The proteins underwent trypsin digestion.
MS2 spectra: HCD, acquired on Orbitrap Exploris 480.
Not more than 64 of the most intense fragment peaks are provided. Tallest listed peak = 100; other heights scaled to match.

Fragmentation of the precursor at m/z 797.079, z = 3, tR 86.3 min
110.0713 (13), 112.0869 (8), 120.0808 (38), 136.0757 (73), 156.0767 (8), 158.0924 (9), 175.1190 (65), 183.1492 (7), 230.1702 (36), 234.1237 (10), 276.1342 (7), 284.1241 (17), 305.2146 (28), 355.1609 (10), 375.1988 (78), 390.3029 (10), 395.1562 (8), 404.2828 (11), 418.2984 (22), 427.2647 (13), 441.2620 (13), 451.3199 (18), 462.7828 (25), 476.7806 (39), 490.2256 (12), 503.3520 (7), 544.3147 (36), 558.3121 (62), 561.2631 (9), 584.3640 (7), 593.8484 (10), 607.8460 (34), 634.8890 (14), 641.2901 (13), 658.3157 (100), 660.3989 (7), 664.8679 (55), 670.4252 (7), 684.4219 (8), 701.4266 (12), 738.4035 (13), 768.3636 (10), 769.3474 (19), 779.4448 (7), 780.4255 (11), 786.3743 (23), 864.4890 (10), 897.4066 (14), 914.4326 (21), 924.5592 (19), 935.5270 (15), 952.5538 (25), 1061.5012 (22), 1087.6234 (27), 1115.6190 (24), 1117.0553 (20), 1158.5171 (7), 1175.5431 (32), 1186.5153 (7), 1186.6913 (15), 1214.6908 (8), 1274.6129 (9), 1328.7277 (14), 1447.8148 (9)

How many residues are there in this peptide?
Residues: 18.

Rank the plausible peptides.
{"(+304.21)-RSLGYAYVNFQQPADAER": "99%"}

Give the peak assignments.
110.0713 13 none
112.0869 8 immonium R-NH3
120.0808 38 immonium F
136.0757 73 immonium Y
156.0767 8 none
158.0924 9 y1-NH3
175.1190 65 y1
183.1492 7 none
230.1702 36 none
234.1237 10 none
276.1342 7 int FQ
284.1241 17 int PAD
305.2146 28 tag ion
355.1609 10 int PADA
375.1988 78 y3
390.3029 10 none
395.1562 8 none
404.2828 11 none
418.2984 22 none
427.2647 13 none
441.2620 13 b5++
451.3199 18 none
462.7828 25 none
476.7806 39 b6++
490.2256 12 y4
503.3520 7 none
544.3147 36 none
558.3121 62 b7++
561.2631 9 y5
584.3640 7 none
593.8484 10 none
607.8460 34 b8++
634.8890 14 none
641.2901 13 y6-NH3
658.3157 100 y6
660.3989 7 none
664.8679 55 b9++
670.4252 7 none
684.4219 8 none
701.4266 12 b4-NH3
738.4035 13 b10++
768.3636 10 y7-H2O
769.3474 19 y7-NH3
779.4448 7 none
780.4255 11 none
786.3743 23 y7
864.4890 10 b5-NH3
897.4066 14 y8-NH3
914.4326 21 y8
924.5592 19 a6
935.5270 15 b6-NH3
952.5538 25 b6
1061.5012 22 y9
1087.6234 27 a7
1115.6190 24 b7
1117.0553 20 none
1158.5171 7 y10-NH3
1175.5431 32 y10
1186.5153 7 none
1186.6913 15 a8
1214.6908 8 b8
1274.6129 9 y11
1328.7277 14 b9
1447.8148 9 none